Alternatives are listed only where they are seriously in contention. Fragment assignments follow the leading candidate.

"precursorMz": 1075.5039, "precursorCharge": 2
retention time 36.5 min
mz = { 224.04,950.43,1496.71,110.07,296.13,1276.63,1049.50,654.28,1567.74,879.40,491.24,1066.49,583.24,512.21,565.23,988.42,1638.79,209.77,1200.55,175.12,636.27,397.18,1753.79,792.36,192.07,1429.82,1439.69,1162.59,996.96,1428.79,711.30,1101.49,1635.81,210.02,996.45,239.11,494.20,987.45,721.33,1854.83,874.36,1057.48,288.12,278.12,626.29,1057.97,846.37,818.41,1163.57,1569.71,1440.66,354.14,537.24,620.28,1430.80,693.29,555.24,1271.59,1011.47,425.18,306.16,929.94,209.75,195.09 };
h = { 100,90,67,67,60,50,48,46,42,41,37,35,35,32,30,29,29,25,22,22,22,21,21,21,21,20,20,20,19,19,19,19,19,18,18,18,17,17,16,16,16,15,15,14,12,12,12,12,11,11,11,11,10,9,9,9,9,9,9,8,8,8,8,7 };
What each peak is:
950.43 → y(9)
1496.71 → y(14)
110.07 → imm H
296.13 → b(3)
1276.63 → y(12)
1049.50 → y(10)
654.28 → b(7)
1567.74 → y(15)
879.40 → y(8)
491.24 → y(4)
1066.49 → p-H2O++
583.24 → b(6)
512.21 → b(5)
565.23 → b(6)-H2O
988.42 → b(10)
1638.79 → y(16)
1200.55 → b(12)
175.12 → y(1)
636.27 → b(7)-H2O
397.18 → b(4)
1753.79 → y(17)
792.36 → y(7)
1439.69 → y(13)
1162.59 → y(11)
711.30 → b(8)
1101.49 → b(11)
996.45 → y(19)++
239.11 → int HT
494.20 → b(5)-H2O
987.45 → y(19)-H2O++
721.33 → y(6)
874.36 → b(9)
288.12 → int TDA
278.12 → b(3)-H2O
626.29 → a(7)
846.37 → a(9)
354.14 → int HTD
620.28 → y(5)
693.29 → b(8)-H2O
1271.59 → b(13)
425.18 → int HTDA
306.16 → y(2)
195.09 → int GH
Ranking:
* TGHTDAAGYNLVASATEGQMR, high, 99%
Molecular formula: C88H140N28O33S
Calculated monoisotopic mass: 2148.9858 Da
Intensity explained: 75%
Order not fixed by the main ion series: T1-G2, G18-Q19

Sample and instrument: Proteins were subjected to digestion with trypsin. Measured on Q Exactive HF.